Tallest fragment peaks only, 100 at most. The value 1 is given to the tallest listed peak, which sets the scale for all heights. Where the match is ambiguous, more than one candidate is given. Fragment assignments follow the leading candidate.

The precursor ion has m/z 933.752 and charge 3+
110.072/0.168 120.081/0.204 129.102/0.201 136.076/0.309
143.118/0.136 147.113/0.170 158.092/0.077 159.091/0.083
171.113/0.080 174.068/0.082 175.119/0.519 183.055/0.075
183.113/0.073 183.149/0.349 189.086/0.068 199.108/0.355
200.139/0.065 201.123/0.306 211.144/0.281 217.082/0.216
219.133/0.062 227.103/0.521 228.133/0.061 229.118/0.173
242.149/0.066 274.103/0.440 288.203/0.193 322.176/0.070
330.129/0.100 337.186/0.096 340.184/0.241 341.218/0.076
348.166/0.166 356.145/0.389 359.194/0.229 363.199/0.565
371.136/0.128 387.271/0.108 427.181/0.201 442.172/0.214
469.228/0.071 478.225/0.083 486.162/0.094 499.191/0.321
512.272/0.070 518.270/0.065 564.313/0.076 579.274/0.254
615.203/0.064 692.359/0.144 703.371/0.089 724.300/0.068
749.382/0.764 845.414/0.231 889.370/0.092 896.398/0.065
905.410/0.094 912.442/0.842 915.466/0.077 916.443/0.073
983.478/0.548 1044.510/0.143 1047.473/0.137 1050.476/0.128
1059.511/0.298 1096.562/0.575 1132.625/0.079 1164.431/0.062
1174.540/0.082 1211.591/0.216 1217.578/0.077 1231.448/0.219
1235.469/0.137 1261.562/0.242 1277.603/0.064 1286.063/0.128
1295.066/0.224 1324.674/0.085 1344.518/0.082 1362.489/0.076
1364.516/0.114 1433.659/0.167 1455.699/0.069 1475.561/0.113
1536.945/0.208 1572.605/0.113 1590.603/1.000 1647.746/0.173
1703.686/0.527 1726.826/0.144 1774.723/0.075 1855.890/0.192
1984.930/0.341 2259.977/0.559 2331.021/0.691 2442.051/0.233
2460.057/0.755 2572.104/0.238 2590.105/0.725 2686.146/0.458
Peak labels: y8 (912.442), y7 (749.382), y21 (2460.057), y20 (2331.021), y10 (1096.562), y3 (363.199), y19 (2259.977), y9 (983.478), b14 (1703.686), int(PE) (227.103), y1 (175.119), y23 (2686.146), int(PEE) (356.145), int(PE-CO) (199.108), a2 (183.149), y17 (1984.930), imm. Y (136.076), int(LD-CO) (201.123), b2 (211.144), y5 (579.274), b3 (340.184), y22-NH3 (2572.104), y21-H2O (2442.051), y22++ (1295.066), int(TD) (217.082), y11 (1211.591), int(PEEA) (427.181), y16 (1855.890), int(LD) (229.118), y15 (1726.826), y6 (692.359), int(GL-CO) (143.118), y22-H2O++ (1286.063), y18++ (1050.476), b12 (1475.561), int(EEA) (330.129), y12 (1324.674), y4 (478.225), b11 (1344.518), int(GL) (171.113), y1-NH3 (158.092), b4 (469.228), b3-H2O (322.176), y13 (1455.699), int(TS) (189.086)
Proposed peptide: LPEEAC[+57.0215]DEERDMLDLAYGLTDTSR
Estimated confidence: high
Other possibilities: -
Formula: C115H183N31O46S2
Calculated monoisotopic mass: 2798.2375 Da
Share of listed intensity explained: 61%
Cleavages seen: 21 of 23
Neutral mass: 2798.234 Da
Residues whose order the peaks leave open: R10-D11, T22-S23

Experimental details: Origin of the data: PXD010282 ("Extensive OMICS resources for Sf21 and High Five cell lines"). The study covers Spodoptera frugiperda and Trichoplusia ni. The sample: strain: Sf21; material: cells; extract: tryptic peptides, high pH reversed-phase prefractionated; method: MaxQuant Andromeda peak list, HCD FTMS. Digest: trypsin. The software merged each recognised isotope cluster into one peak at charge 1.